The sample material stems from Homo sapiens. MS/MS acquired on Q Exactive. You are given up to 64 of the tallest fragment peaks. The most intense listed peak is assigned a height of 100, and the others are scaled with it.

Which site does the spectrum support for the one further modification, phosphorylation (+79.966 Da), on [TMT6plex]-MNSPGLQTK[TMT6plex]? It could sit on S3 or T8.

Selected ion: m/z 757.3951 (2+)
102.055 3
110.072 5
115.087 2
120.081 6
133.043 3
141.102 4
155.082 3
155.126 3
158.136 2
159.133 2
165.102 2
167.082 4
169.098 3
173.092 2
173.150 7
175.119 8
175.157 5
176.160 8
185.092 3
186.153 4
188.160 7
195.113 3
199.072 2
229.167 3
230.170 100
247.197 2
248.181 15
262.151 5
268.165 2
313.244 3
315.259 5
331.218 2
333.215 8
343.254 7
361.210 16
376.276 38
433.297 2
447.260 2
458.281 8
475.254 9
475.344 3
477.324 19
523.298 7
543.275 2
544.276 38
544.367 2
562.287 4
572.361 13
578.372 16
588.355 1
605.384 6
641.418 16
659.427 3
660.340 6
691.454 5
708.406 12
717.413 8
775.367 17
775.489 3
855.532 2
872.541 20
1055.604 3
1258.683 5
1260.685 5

Checked against y2+ at 477.324, y3+ at 605.384 and y6+ at 872.541: S3 fits, no fit for T8. The site turns out to be S3: [TMT6plex]-MNS[Phospho]PGLQTK[TMT6plex].

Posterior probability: 0.99
Peak labels:
- 376.276: y1+
- 477.324: y2+
- 605.384: y3+
- 775.489: y5+
- 872.541: y6+
- 361.210: b1+
- 475.254: b2+
- 588.355: y3-NH3+
- 1055.604: y8-H3PO4+
- 544.276: b3-H3PO4+
- 333.215: a1+
- 447.260: a2+
- 708.406: p-H3PO4++
- 268.165: PGL internal
- 230.170: whole tag